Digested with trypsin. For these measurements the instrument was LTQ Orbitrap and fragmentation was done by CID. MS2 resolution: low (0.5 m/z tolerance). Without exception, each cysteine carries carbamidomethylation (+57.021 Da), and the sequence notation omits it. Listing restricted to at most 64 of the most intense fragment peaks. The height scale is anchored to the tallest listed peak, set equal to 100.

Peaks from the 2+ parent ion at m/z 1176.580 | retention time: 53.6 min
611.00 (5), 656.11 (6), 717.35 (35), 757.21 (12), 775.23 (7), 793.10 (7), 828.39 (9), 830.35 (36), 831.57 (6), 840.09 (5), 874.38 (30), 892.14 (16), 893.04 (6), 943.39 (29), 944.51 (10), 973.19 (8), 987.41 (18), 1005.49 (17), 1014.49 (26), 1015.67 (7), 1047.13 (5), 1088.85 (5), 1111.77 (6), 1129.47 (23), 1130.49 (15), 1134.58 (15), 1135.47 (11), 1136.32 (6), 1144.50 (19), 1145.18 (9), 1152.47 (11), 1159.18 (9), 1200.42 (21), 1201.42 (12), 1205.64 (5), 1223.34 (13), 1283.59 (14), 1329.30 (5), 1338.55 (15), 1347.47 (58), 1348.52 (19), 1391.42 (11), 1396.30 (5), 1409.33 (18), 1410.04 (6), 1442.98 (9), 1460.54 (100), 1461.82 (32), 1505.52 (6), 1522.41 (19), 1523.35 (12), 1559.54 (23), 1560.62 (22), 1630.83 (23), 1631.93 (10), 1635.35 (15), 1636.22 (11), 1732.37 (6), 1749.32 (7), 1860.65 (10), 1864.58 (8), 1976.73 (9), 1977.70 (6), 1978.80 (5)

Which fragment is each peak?
717.35 → y6
830.35 → y7 +L
943.39 → y8 +L
1014.49 → y9 +A
1129.47 → y10 +D
1200.42 → y11 +A
1347.47 → y12 +M(+15.99)
1460.54 → y13 +I
1559.54 → y14 +V
1630.83 → y15 +A
1860.65 → y17 +ET
793.10 → b8
892.14 → b9 +V
1005.49 → b10 +I
1152.47 → b11 +M(+15.99)
1223.34 → b12 +A
1338.55 → b13 +D
1409.33 → b14 +A
1522.41 → b15 +L
1635.35 → b16 +L
1864.58 → b18 +ND
1329.30 → y12-18
775.23 → b8-18
874.38 → b9-18
987.41 → b10-18
1391.42 → b14-18
1505.52 → b15-17
893.04 → b9 isotope
944.51 → y8 isotope
1015.67 → y9 isotope
1130.49 → y10 isotope
1201.42 → y11 isotope
1348.52 → y12 isotope
1523.35 → b15 isotope
1560.62 → y14 isotope
1631.93 → y15 isotope
1636.22 → b16 isotope

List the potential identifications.
1. M(+15.99)ASADETAVIM(+15.99)ADALLNDLDLK	90%